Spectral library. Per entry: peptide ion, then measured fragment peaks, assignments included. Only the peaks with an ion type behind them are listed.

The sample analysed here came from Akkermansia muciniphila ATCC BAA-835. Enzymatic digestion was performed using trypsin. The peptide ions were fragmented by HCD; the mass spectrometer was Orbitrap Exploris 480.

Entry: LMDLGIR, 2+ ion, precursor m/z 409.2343
104.053 36 M immonium
158.092 22 y1-NH3
175.119 77 y1
217.137 410 a2
245.132 58 b2
247.075 15 int. MD
271.177 12 y2-NH3
286.139 27 int. DLG
288.202 11 y2
328.198 33 y3-NH3
345.224 121 y3
360.158 63 b3
441.282 17 y4-NH3
458.308 382 y4
555.326 16 y5-H2O
556.309 32 y5-NH3
573.335 999 y5
687.348 13 y6-NH3
704.375 499 y6
Confidence: confident, 99%

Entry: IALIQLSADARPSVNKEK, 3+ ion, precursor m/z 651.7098
101.071 81 Q immonium
129.102 228 y1-H2O
147.113 69 y1
157.133 290 a2
185.128 594 b2
199.181 196 int. LI-CO
214.155 60 int. IQ-CO
227.176 69 int. LI
242.150 179 int. IQ
258.146 52 y2-H2O
276.156 76 y2
298.213 496 b3
355.234 119 int. LIQ
383.302 67 a4
411.296 59 b4
426.270 73 int. ALIQ
514.796 267 y9++
518.294 46 y4
539.358 52 b5
572.310 56 y10++
607.829 82 y11++
642.344 38 y12-H2O++
642.844 57 y12-H2O++ M+1
699.367 108 y13-NH3++
707.886 585 y13++
762.913 179 y14-H2O++
763.404 504 y14-NH3++
771.915 999 y14++
801.444 72 y7
819.448 44 y15-H2O++
819.948 51 y15-NH3++
828.458 576 y15++
885.001 372 y16++
920.520 252 y17++
1028.587 125 y9
1301.682 116 y12
1414.771 52 y13
Confidence: confident, 99%

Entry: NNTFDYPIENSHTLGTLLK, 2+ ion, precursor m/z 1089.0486
129.102 308 y1-H2O
147.112 211 y1
229.093 987 b2
312.129 448 b3-H2O
330.141 560 b3
459.194 198 b4-H2O
531.353 341 y5
574.218 193 b5-H2O
575.211 413 b5-NH3
592.237 513 b5
711.894 225 y13++
738.282 297 b6-NH3
745.486 257 y7
755.313 242 b6
793.422 233 y14++
882.525 189 y8
969.554 213 y9
1212.640 230 y11
1405.755 229 y13-NH3
1422.806 999 y13
Confidence: confident, 99%

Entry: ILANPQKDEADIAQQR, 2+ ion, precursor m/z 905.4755
175.119 76 y1
186.087 30 int. AN
199.181 161 a2
226.118 143 int. PQ
227.175 278 b2
298.212 131 b3
299.171 56 int. LAN
303.179 44 y2
384.260 44 a4
412.256 153 b4
431.236 68 y3
502.273 150 y4
509.305 39 b5
587.299 45 y10++
598.301 24 b11++
615.357 320 y5
637.371 32 b6
642.818 34 y11-NH3++
690.845 42 y12-H2O++
691.337 46 y12-NH3++
699.852 999 y12++
730.384 127 y6
747.873 41 y13-H2O++
748.355 82 y13-NH3++
756.875 324 y13++
765.460 24 b7
783.386 25 y14-H2O++
783.884 49 y14-NH3++
792.393 373 y14++
801.417 150 y7
848.935 144 y15++
880.490 39 b8
896.473 84 parent-H2O++
896.968 217 parent-NH3++
930.471 175 y8
1009.537 51 b9
1045.490 470 y9
1080.573 32 b10
1173.578 232 y10
1195.597 141 b11
1308.669 34 b12
1381.673 37 y12-NH3
1398.697 589 y12
1512.739 76 y13
1583.764 55 y14
Confidence: confident, 99%

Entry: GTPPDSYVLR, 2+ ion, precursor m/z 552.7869
136.076 40 Y immonium
159.077 50 b2
175.119 108 y1
425.226 232 y7++
473.753 999 y8++
543.777 34 parent-H2O++
637.365 88 y5
752.396 67 y6
831.447 39 y7-H2O
849.446 407 y7
930.461 57 b9
946.502 112 y8
Confidence: confident, 99%